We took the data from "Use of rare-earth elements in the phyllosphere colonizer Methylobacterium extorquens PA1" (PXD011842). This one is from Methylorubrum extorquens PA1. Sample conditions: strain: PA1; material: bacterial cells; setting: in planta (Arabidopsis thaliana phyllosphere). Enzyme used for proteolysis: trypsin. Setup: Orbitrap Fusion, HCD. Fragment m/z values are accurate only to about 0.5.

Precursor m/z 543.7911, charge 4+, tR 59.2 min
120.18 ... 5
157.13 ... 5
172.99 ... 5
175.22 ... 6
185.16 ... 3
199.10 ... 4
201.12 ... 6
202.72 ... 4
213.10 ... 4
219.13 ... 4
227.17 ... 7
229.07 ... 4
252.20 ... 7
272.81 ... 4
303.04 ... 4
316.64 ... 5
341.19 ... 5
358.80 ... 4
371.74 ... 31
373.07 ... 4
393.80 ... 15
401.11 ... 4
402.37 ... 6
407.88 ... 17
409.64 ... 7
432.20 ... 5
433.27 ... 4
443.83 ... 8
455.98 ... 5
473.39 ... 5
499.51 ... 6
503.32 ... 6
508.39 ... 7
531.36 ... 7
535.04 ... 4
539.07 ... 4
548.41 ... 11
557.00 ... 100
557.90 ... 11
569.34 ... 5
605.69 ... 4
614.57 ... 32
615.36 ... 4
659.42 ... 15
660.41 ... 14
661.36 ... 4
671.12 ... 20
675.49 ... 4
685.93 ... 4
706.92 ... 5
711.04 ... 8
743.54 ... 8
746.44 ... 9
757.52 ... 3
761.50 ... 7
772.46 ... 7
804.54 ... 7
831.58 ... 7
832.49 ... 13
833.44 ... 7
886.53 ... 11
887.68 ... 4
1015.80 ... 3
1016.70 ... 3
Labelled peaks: 175.22 y1, 402.37 y3, 473.39 y4, 659.42 y6, 772.46 y7, 886.53 y8, 443.83 y8²⁺, 557.00 y10²⁺, 371.74 y10³⁺, 614.57 y11²⁺, 671.12 y12²⁺, 432.20 b4, 531.36 b5, 761.50 b7, 832.49 b8, 157.13 y1-H2O, 407.88 b8-H2O²⁺, 120.18 imm(F), 833.44 b8 M+1, 887.68 y8 M+1
Peptide call: GRAFVETALDPENLDAAVKR, 0.99
Calculated mass: 2171.1335 Da | Matched intensity: 55% | Bonds covered: 12 of 19 | Residues whose order the peaks leave open: G1-F4, E6-T7, P11-E12, D15-A16, V18-K19